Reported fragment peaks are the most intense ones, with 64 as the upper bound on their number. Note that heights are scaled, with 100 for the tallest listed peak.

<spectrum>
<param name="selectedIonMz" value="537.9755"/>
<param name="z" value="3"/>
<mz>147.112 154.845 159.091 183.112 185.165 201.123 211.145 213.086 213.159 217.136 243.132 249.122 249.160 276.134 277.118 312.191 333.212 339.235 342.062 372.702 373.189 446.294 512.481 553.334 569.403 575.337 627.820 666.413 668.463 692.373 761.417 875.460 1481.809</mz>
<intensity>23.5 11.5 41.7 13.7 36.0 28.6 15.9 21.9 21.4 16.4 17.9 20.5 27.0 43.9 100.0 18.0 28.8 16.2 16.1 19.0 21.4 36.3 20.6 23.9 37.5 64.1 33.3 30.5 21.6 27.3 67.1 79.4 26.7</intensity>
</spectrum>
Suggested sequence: VIKPDIANWELSVK
P(correct): 0.99
Mods: none
Intensity explained: 60%
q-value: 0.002
Specificity: one end was not made by the enzyme
Stretches of unproven order: V1-I2, K3-D5, S12-V13
Marked peaks: 147.112 y1, 159.091 W immonium, 183.112 int(LS-H2O), 185.165 a2, 201.123 int(LS), 211.145 b4-NH3^2, 213.086 int(PD), 213.159 b2, 243.132 int(EL), 333.212 y3, 339.235 int(IKP), 372.702 y6-NH3^2, 446.294 y4, 553.334 b5, 575.337 y5, 627.820 y11-NH3^2, 666.413 b6, 761.417 y6, 875.460 y7

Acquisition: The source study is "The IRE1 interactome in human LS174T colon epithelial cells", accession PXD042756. Biological source: Homo sapiens. The peptides result from digestion with trypsin. Measurements were performed with Q Exactive as the instrument. Processing: isotope clusters collapsed and converted to charge 1; other peaks left as measured.